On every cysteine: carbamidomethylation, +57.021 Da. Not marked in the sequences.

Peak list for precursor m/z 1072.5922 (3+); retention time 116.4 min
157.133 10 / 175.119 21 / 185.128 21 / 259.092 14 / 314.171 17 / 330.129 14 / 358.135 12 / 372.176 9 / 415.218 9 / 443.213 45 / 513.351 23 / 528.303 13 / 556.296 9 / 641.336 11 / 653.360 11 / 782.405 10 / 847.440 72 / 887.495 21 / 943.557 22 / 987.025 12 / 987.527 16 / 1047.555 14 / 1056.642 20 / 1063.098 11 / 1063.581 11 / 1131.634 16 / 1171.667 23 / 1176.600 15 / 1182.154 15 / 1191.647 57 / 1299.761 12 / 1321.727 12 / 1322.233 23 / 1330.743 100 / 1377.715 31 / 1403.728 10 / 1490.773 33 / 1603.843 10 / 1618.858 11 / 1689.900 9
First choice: LAEELPSLTHLNLSGNNLKDISTLEPLKR (0.99)
Modified residues: none | Molecular formula: C141H239N39O46 | Calculated mass: 3214.7561 Da | Explained intensity: 56% | From protein: Acidic leucine-rich nuclear phosphoprotein 32 family member B (Anp32b, Q9EST5) | Species: Mus musculus | Order taken from the database: L1-A2, P6-L8, L11-L18, S22-E25, P26-K28
Peak identities:
157.133 → a(2)
175.119 → y(1)
185.128 → b(2)
259.092 → int. EE
314.171 → b(3)
330.129 → int. AEE
372.176 → int. EEL
415.218 → a(4)
443.213 → b(4)
513.351 → y(4)
528.303 → a(5)
556.296 → b(5)
943.557 → y(8)
1056.642 → y(9)
1063.098 → y(19)++
1131.634 → y(20)++
1171.667 → y(10)
1182.154 → y(21)++
1299.761 → y(11)
1321.727 → y(24)-H2O++
1322.233 → y(24)-NH3++
1330.743 → y(24)++

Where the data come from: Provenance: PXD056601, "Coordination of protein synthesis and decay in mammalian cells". Organism of origin: Mus musculus. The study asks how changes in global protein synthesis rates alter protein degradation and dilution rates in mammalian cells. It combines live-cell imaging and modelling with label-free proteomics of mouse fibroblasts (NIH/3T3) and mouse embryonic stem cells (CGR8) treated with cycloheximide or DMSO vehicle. The peptides result from digestion with trypsin. The peptide ions were fragmented by HCD; the mass spectrometer was Orbitrap Exploris 480.